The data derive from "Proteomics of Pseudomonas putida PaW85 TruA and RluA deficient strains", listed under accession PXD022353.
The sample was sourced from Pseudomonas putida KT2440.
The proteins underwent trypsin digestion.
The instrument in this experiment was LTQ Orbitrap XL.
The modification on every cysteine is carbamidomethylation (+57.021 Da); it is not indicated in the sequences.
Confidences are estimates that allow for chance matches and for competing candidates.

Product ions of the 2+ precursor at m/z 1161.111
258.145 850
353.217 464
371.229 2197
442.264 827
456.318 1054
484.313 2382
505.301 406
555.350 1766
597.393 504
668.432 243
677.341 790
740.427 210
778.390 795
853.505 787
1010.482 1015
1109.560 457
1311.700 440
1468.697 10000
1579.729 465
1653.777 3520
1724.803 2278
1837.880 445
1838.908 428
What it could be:
1. LLSGLLAGQPFDVTMTGDASLSK (90%)
Modified residues: none
Chemical formula: C102H169N25O34S
Monoisotopic mass: 2320.1984 Da
Bonds covered: 10 of 22
From protein: 3-phosphoshikimate 1-carboxyvinyltransferase (aroA, Q88M05)
Fragment matches: {"505.301": "y5", "677.341": "y7", "778.390": "y8", "1010.482": "y10", "1109.560": "y11", "1468.697": "y14", "1653.777": "y16", "1724.803": "y17", "1837.880": "y18", "371.229": "b4", "484.313": "b5", "597.393": "b6", "668.432": "b7", "853.505": "b9", "1579.729": "y15-NH3", "353.217": "b4-H2O", "456.318": "a5", "258.145": "LSG internal"}